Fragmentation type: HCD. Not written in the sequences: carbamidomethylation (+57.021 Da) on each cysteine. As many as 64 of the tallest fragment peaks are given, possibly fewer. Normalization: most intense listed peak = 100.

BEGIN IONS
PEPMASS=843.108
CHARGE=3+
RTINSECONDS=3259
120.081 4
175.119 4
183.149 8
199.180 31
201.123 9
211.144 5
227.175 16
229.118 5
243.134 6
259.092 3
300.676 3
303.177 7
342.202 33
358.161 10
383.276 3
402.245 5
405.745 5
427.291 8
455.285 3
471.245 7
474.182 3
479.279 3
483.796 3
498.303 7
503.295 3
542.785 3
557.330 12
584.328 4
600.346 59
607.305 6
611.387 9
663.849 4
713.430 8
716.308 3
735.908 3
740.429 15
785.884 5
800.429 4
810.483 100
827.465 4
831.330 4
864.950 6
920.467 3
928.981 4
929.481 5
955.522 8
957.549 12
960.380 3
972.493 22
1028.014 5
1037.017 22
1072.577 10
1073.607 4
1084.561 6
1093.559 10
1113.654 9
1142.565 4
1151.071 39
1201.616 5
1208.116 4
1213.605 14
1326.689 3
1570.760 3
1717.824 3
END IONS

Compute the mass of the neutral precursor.
2526.302 Da = 3 × (m/z − 1.00728).

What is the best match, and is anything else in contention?
RLLDIESQEELEDFPLPTVQR [confident, 99%]

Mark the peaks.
{"y7": 810.483, "y5": 600.346, "int LLD": 342.202, "int LL-CO": 199.180, "int LL": 227.175, "b6": 740.429, "b10": 1213.605, "y8": 957.549, "int DIE": 358.161, "y9": 1072.577, "int TV": 201.123, "b5": 611.387, "b8": 955.522, "int PL-CO": 183.149, "y6": 713.430, "b4": 498.303, "int LDIE": 471.245, "y2": 303.177, "b9": 1084.561, "b10^2+": 607.305, "int IE": 243.134, "b13^2+": 785.884, "y3": 402.245, "y7^2+": 405.745, "y10": 1201.616, "int PL": 211.144, "int LD": 229.118, "y1": 175.119, "b7": 827.465, "immonium F": 120.081, "b11^2+": 663.849, "y5^2+": 300.676, "b3": 383.276, "b13": 1570.760, "int ESQE": 474.182, "b11": 1326.689, "int LLDI": 455.285, "int EE": 259.092, "y8^2+": 479.279, "b9^2+": 542.785, "b14": 1717.824, "y4": 503.295}

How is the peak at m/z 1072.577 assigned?
m/z 1072.577: y9, the last 9 residues (DFPLPTVQR), charge 1+.